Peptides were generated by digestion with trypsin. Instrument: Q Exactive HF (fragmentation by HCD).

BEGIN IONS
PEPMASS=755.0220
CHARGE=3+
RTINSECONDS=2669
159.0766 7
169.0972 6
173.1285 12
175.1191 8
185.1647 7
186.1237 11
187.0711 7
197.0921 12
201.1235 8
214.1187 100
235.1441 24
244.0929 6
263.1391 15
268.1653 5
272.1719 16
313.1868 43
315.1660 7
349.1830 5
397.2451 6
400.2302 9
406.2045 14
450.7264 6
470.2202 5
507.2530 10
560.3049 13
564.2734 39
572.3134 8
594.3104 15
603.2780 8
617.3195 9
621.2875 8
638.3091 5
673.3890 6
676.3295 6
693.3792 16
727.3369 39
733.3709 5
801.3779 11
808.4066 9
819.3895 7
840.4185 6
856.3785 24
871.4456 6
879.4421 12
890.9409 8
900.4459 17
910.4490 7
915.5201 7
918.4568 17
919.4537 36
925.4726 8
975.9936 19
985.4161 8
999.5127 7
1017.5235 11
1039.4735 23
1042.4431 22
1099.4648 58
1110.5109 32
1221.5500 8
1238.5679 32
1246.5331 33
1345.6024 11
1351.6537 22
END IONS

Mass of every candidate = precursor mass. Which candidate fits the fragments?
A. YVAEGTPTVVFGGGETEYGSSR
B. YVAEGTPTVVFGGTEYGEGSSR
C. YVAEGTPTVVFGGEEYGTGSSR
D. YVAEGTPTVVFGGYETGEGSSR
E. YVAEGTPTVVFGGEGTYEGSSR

Candidate C.

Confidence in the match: firm, 99%
Annotated peaks:
159.0766 int GT
173.1285 int TV-CO
175.1191 y1
187.0711 int EG
201.1235 int TV
235.1441 a2
244.0929 int GGE
263.1391 b2
349.1830 y3
397.2451 int PTVV
406.2045 y4
507.2530 y5
564.2734 y6
603.2780 b6-H2O
621.2875 b6
727.3369 y7
801.3779 b8-H2O
819.3895 b8
856.3785 y8
900.4459 b9-H2O
918.4568 b9
985.4161 y9
999.5127 b10-H2O
1017.5235 b10
1042.4431 y10
1099.4648 y11
1246.5331 y12
1345.6024 y13
Apparently also in the isolation window: VNVLGTTNLLQAC[+57.0215]ADVGHQPR, charge 3, m/z 755.06; its peaks: b2 214.1187, y2 272.1719, b3 313.1868, y3 400.2302, y5 594.3104, y6 693.3792, y7 808.4066, y8 879.4421, y9 1039.4735, y10 1110.5109, y11 1238.5679, y12 1351.6537